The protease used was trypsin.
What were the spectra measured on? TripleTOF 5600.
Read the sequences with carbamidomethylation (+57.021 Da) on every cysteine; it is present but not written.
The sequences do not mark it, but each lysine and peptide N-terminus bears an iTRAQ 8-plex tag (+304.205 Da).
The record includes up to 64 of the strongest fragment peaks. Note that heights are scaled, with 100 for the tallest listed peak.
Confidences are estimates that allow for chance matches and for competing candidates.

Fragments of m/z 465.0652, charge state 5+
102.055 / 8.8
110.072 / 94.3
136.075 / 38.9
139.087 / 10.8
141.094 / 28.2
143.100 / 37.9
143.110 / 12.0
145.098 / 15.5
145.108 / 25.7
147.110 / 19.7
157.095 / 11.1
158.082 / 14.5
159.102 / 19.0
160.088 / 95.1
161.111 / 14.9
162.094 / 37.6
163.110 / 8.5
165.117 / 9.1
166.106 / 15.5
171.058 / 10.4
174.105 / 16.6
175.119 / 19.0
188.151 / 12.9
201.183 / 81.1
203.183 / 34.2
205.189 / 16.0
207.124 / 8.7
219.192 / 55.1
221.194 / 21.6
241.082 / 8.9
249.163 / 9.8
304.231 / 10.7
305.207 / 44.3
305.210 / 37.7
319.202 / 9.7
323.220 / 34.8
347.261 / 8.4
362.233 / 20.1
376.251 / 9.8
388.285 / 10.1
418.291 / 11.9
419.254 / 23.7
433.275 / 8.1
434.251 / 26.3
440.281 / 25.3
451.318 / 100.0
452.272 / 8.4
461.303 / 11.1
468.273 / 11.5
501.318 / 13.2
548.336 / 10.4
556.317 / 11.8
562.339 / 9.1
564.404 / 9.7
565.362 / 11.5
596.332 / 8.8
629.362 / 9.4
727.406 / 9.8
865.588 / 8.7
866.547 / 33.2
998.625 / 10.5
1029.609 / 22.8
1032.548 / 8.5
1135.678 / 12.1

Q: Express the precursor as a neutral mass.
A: With 1.00728 as the proton mass, (m/z − 1.00728) × 5 = 2320.290 Da.

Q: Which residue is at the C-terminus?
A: Lysine (K).

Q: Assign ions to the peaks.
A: 451.318 = y_1, 434.251 = b_1, 866.547 = b_2, 1029.609 = b_3, 629.362 = b_5 2+, 102.055 = Imm-E, 136.075 = Imm-Y, 305.210 = whole tag

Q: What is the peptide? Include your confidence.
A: EKYIDQEELNK
Match probability: 0.99

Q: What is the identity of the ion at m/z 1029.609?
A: m/z 1029.609 is assigned as b_3, that is, the first 3 residues (EKY), charge 1+.